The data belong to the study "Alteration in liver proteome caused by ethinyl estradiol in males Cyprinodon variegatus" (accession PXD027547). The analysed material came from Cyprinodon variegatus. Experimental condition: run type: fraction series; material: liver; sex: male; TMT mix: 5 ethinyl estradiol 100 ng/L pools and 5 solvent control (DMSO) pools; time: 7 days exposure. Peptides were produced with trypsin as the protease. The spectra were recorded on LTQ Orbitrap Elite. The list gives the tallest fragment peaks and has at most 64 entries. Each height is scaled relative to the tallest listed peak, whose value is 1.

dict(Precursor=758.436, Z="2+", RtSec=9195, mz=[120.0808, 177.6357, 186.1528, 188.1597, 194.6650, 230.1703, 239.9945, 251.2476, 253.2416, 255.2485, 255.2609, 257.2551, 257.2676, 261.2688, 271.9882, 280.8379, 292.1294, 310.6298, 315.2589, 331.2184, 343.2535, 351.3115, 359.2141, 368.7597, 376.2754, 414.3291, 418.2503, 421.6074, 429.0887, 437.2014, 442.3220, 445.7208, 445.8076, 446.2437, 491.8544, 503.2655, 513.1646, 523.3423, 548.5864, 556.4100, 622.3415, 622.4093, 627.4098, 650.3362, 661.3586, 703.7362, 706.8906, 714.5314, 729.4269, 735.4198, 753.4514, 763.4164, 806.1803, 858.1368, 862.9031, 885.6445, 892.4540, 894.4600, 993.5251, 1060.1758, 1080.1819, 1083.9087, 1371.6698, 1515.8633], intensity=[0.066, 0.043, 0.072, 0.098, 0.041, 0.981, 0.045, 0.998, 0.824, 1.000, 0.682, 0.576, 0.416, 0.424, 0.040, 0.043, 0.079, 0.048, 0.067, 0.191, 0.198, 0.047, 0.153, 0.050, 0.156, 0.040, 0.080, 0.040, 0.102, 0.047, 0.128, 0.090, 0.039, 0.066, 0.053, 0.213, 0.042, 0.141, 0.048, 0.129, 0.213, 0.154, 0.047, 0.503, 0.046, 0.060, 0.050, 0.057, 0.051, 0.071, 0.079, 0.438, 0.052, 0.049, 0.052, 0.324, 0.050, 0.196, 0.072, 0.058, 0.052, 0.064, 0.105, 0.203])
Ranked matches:
* [+229.1629]-ESGFLMVFK[+229.1629] (99%)
Mods: a TMT 6/10/11-plex tag on the N-terminus and a TMT 6/10/11-plex tag on K9 | Formula: C66[13C]8H116N12[15N]2O17S | Cleavages seen: 8 of 8 | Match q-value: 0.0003 | Source protein: COX assembly mitochondrial protein (A0A3Q2DK26) | Position in protein: 45-53 | Taxon: Cyprinodon variegatus | Measured neutral mass: 1514.857 Da
What each peak is: immonium F (120.0808), cleaved tag (230.1703), internal SGF (292.1294), a1 (331.2184), b1 (359.2141), y1 (376.2754), a2 (418.2503), b2 (446.2437), b3 (503.2655), y2 (523.3423), a4 (622.3415), y3 (622.4093), b4 (650.3362), a5 (735.4198), y4 (753.4514), b5 (763.4164), b6 (894.4600), b7 (993.5251), p (1515.8633)